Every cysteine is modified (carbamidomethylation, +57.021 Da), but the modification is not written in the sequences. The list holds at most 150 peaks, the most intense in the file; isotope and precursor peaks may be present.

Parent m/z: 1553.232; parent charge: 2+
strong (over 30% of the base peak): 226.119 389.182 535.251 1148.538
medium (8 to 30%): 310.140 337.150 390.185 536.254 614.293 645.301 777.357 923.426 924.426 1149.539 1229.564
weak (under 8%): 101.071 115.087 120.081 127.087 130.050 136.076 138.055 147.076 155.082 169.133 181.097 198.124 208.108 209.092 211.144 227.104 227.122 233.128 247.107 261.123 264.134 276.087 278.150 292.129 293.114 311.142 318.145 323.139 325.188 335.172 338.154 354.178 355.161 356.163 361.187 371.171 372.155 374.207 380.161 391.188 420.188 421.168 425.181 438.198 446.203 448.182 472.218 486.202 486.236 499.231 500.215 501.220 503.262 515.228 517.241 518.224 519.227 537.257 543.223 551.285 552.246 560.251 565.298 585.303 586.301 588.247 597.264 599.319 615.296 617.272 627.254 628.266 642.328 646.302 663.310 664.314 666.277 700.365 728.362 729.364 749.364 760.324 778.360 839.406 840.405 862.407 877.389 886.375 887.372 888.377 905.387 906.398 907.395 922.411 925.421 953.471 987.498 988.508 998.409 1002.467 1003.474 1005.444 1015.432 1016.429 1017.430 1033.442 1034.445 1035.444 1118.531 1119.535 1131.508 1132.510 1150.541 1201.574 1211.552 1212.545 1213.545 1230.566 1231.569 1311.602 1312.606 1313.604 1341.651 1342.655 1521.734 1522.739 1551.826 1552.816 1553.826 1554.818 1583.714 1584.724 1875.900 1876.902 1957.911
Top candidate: FGYGYGPYQPVPEQPLYPQPYQPQYQ picked at isotope +1
Confidence in the match: 90%
Chemical formula: C150H198N32O41
Intensity explained: 85%
Bond coverage: 14 of 25
Taxon: Homo sapiens
Order not shown by the fragments: F1-G4, G6-Y8, P10-V11, P12-Q14, P15-L16, P18-Q19, P20-Y21
Ions assigned:
  147.076 y1
  310.140 y2
  438.198 y3
  535.251 y4
  663.310 y5
  923.426 y7
  1148.538 y9
  1311.602 y10
  1521.734 y12
  1875.900 y15
  425.181 b4
  588.247 b5
  905.387 b8
  1033.442 b9
  1229.564 b11
  1583.714 b14
  130.050 y1-NH3
  292.129 y2-H2O
  293.114 y2-NH3
  420.188 y3-H2O
  421.168 y3-NH3
  517.241 y4-H2O
  518.224 y4-NH3
  906.398 y7-NH3
  1131.508 y9-NH3
  627.254 b6-H2O
  887.372 b8-H2O
  1015.432 b9-H2O
  1211.552 b11-H2O
  560.251 a5
  877.389 a8
  1005.444 a9
  1201.574 a11
  127.087 GP-CO internal
  155.082 GP internal
  198.124 QP-CO internal
  209.092 PE-H2O internal
  211.144 PL internal
  226.119 QP internal
  227.104 PE internal
  233.128 PY-CO internal
  261.123 PY internal
  318.145 YGP internal
  325.188 QPV internal
  337.150 PEQ-H2O internal
  354.178 QPQ internal
  355.161 PEQ internal
  374.207 PLY internal
  389.182 PYQ internal
  446.203 GPYQ internal
  486.236 PYQP internal
  551.285 PVPEQ internal
  565.298 PEQPL internal
  585.303 PYQPV internal
  599.319 PLYPQ internal
  614.293 PQPYQ internal
  728.362 PEQPLY internal
  777.357 PYQPQY internal
  101.071 imm. Q
  120.081 imm. F
  136.076 imm. Y
  227.122 QP internal iso1
  311.142 y2 iso1
  338.154 PEQ-H2O internal iso1
  356.163 PEQ internal iso1
  390.185 PYQ internal iso1
  391.188 PYQ internal iso2
  519.227 y4-NH3 iso1
  536.254 y4 iso1
  537.257 y4 iso2
  586.301 PYQPV internal iso1
  615.296 PQPYQ internal iso1
  664.314 y5 iso1
  729.364 PEQPLY internal iso1
  778.360 PYQPQY internal iso1
  888.377 b8-H2O iso1
  907.395 y7-NH3 iso1
  924.426 y7 iso1
  1016.429 b9-H2O iso1
  1017.430 b9-H2O iso2
  1034.445 b9 iso1
  1035.444 b9 iso2
  1132.510 y9-NH3 iso1
  1149.539 y9 iso1
  1150.541 y9 iso2
  1212.545 b11-H2O iso1
  1213.545 b11-H2O iso2
  1230.566 b11 iso1
  1231.569 b11 iso2
  1312.606 y10 iso1
  1313.604 y10 iso2
  1522.739 y12 iso1
  1584.724 b14 iso1
  1876.902 y15 iso1

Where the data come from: The sample was obtained from Homo sapiens. Recorded for this sample: strain: SH-SY5Y; material: cells; genotype: tetracycline-inducible TrkA expression, induced; treatment: NGF, unstimulated control (SILAC mix); method: Q Exactive, triple SILAC labelling; extract: whole proteome, fractionated; silac time points: 0, 24, 48 h; fraction: F2. These are HCD spectra.